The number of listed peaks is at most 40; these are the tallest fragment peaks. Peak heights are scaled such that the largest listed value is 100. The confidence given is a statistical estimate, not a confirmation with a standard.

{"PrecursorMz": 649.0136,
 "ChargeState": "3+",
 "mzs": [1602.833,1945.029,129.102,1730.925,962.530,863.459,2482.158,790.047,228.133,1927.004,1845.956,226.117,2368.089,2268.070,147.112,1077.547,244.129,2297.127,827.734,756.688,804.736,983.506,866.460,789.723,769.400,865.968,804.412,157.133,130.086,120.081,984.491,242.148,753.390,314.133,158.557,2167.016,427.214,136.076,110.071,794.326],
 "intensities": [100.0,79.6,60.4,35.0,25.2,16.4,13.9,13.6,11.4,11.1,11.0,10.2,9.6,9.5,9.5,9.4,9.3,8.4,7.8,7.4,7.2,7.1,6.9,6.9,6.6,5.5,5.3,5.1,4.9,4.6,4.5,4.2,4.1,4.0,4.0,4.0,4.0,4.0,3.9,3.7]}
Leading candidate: VDKPSEIVDVGDKVW[+31.9898]VK
Probability: 0.85
Other possibilities: anything else 0.15
Elemental formula: C87H141N21O29
Theoretical neutral mass: 1944.0204 Da
Matched intensity: 70%
Bonds covered: 9 of 16
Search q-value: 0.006
Protein: Zinc finger CCHC domain-containing protein 17 (ZCCHC17, Q9NP64)
Protein's organism: Homo sapiens
Order not fixed by the main ion series: S5-I7, G11-V16
Peak assignments:
- y1, 147.112
- y7, 863.459
- y8, 962.530
- y9, 1077.547
- y13(2+), 753.390
- y14, 1602.833
- y15, 1730.925
- y15(2+), 865.968
- y16, 1845.956
- b7, 769.400
- b9, 983.506
- y1-H2O, 129.102
- y1-NH3, 130.086
- prec, 1945.029
- internal DK, 244.129
- internal PSE, 314.133
- internal PSEI, 427.214

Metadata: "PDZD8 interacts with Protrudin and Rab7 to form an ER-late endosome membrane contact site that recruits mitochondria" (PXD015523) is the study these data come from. organism=Homo sapiens. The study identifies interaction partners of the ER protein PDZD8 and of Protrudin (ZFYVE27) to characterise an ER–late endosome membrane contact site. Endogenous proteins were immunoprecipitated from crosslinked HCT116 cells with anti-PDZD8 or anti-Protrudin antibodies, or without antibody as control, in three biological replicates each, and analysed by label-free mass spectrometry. Experimental condition: strain: HCT116; material: cells; treatment: DSP crosslinking; extract: immunoprecipitation, on-bead tryptic digest. The protein sample was treated with trypsin for digestion. These spectra were measured on Q Exactive Plus. Processing: isotope clusters collapsed and converted to charge 1; other peaks left as measured.